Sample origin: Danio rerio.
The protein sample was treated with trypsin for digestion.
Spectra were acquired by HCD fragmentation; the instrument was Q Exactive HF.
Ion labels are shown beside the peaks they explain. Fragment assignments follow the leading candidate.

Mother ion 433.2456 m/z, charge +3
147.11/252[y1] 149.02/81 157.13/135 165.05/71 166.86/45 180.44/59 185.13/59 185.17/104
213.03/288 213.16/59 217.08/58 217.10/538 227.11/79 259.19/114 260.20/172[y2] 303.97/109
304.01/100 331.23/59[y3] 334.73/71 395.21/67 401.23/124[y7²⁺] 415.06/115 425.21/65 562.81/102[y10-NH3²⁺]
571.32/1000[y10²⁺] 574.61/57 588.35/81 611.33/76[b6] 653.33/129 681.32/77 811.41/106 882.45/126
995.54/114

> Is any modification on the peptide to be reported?
No, there is none to report.

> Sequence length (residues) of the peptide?
12 residues in total.

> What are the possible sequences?
GVSRPNVQEALK
Confidence: very high

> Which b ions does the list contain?
b6.

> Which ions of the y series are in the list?
y1, y2, y3, y7 and y10.